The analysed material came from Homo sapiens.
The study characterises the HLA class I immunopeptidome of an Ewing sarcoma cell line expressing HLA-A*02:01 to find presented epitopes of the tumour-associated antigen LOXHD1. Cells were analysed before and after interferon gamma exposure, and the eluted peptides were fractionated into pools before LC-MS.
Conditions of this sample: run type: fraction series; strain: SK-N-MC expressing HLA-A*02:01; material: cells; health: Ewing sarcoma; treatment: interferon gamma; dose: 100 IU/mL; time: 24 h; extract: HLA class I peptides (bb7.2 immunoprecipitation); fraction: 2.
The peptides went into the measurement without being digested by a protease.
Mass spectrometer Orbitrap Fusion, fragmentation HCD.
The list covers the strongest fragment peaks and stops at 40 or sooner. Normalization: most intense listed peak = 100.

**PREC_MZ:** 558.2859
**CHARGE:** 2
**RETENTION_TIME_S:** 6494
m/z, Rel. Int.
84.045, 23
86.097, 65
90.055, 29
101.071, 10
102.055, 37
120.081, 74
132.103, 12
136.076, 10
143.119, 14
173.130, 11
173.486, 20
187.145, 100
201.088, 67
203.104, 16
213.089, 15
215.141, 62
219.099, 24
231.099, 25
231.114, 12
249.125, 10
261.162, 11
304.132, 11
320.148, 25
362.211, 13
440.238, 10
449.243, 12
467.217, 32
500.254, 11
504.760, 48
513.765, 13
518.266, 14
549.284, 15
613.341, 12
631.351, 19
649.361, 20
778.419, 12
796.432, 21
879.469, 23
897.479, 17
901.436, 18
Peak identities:
187.145 a2
120.081 Imm-F
201.088 y2-H2O
86.097 Imm-L/I
215.141 b2
102.055 Imm-E
467.217 y4
90.055 y1
231.099 int(TE)
320.148 y3
219.099 y2
84.045 Imm-E-H2O
879.469 b8-H2O
796.432 b7
649.361 b6
631.351 b6-H2O
901.436 y8
897.479 b8
203.104 int(TE-CO)
549.284 precursor-H2O 2+
213.089 int(TE-H2O)
518.266 b5-H2O
362.211 b3
231.114 int(FT-H2O)
449.243 b4
778.419 b7-H2O
261.162 int(LF)
249.125 int(FT)
Likeliest peptide: TLFSSIFTEA
Chance of being right: 0.99
Mods: none
Monoisotopic mass: 1114.5546 Da
Matched intensity: 82%
Cleavages seen: 7 of 9
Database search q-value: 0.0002
From protein: Lymphocyte antigen 96 (LY96, Q9Y6Y9)
Location: 9-18
Protein's organism: Homo sapiens